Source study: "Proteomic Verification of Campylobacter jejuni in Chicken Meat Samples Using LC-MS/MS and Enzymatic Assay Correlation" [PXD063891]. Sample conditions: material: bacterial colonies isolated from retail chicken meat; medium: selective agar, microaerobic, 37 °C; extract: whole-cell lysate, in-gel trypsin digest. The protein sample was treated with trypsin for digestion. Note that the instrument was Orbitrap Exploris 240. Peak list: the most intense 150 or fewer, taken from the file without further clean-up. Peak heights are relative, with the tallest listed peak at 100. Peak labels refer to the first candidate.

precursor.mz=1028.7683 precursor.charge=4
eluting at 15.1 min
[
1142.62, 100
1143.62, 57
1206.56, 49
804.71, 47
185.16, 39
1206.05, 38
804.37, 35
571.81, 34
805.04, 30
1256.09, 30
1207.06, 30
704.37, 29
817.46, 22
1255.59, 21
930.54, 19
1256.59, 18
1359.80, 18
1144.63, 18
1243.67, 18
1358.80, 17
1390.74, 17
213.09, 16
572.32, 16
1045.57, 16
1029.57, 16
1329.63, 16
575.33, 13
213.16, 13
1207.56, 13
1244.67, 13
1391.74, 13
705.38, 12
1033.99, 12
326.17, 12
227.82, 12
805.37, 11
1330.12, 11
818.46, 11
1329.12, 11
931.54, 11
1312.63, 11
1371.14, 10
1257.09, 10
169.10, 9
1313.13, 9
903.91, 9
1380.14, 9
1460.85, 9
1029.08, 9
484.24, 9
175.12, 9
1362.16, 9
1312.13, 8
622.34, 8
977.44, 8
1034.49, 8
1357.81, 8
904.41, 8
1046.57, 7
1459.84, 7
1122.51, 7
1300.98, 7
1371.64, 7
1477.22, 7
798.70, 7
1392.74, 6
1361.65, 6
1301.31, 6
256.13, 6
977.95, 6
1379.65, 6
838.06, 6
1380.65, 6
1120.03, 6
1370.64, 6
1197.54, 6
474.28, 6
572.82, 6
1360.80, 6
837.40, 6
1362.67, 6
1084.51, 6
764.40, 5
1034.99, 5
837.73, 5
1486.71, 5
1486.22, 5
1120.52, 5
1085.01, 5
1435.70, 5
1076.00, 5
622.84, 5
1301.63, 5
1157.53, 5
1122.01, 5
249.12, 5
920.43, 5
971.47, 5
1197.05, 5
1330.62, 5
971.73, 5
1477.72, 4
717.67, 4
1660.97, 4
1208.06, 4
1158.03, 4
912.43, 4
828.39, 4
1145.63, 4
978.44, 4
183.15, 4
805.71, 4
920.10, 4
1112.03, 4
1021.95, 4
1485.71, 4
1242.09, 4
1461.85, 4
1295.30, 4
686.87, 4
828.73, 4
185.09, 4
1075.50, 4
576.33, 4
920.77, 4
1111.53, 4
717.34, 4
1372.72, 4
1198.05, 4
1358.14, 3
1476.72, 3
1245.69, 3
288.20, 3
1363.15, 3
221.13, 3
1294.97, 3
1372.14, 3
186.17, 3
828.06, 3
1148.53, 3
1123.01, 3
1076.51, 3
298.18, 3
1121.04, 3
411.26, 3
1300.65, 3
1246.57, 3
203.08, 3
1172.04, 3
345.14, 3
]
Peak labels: int(PA) = 169.10; y1 = 175.12; int(PD-CO) = 185.09; a2 = 185.16; a2 isotope = 186.17; int(PD) = 213.09; b2 = 213.16; int(FT-CO) = 221.13; int(FT) = 249.12; int(PAS) = 256.13; y2 = 288.20; int(PDL) = 326.17; int(TAGD) = 345.14; y3 = 474.28; int(PASLD) = 484.24; y9++ = 571.81; y9++ isotope = 572.32; y9++ 2nd isotope = 572.82; y4 = 575.33; y4 isotope = 576.33; y10++ = 622.34; y10++ isotope = 622.84; y11-H2O++ = 686.87; y5 = 704.37; y5 isotope = 705.38; y6 = 817.46; y6 isotope = 818.46; y7 = 930.54; y7 isotope = 931.54; y8 = 1045.57; y8 isotope = 1046.57; y9 = 1142.62; y9 isotope = 1143.62; y9 2nd isotope = 1144.63; y9 3rd isotope = 1145.63; y10 = 1243.67; y10 isotope = 1244.67; b24++ = 1312.13; b24++ isotope = 1312.63; b24++ 2nd isotope = 1313.13; y11-H2O = 1372.72; y11 = 1390.74; y11 isotope = 1391.74; y11 2nd isotope = 1392.74; b27-H2O++ = 1476.72; b27-H2O++ isotope = 1477.22; b27-H2O++ 2nd isotope = 1477.72
Candidates, best first:
* LVPASLDEALDELERDHDFLTAGDVFTPDLIETWIR (confidence 90%)
Modifications: none
Molecular formula: C185H283N45O61
Mass error: +0.4 ppm
Cleavages seen: 13 of 35
Neutral mass: 4111.044 Da
Residues the ladder does not order: L1-V2, P3-D24